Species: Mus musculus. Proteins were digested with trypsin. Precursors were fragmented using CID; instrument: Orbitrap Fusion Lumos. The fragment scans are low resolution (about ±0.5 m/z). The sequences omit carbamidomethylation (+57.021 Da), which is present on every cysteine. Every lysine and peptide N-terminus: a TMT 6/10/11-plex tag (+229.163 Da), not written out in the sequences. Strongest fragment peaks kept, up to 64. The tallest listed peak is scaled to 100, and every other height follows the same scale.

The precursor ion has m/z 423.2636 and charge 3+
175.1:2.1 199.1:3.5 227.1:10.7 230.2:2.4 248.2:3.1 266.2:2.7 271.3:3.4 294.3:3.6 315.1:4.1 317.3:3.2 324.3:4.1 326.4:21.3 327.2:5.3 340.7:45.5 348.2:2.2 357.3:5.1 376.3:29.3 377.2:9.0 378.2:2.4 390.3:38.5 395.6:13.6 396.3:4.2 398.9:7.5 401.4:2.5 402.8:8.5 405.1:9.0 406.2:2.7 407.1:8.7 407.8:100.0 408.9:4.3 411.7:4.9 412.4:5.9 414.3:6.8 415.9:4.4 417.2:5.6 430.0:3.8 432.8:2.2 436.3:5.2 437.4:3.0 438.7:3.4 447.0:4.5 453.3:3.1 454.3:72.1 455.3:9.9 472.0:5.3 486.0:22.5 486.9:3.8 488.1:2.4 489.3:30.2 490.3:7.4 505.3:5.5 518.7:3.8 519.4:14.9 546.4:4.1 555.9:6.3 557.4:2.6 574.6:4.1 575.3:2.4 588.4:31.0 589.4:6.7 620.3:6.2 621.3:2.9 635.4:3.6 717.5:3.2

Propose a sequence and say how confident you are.
1. SHPEVIK, 0.99

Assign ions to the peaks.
{"376.3": "y1", "489.3": "y2", "588.4": "y3", "717.5": "y4", "407.8": "y5++", "317.3": "b1", "454.3": "b2", "340.7": "b4++", "390.3": "b5++", "377.2": "y1 M+1", "455.3": "b2 M+1", "490.3": "y2 M+1", "589.4": "y3 M+1"}

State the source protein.
Tudor domain-containing protein 7 (Tdrd7, Q8K1H1), residues 868 to 874.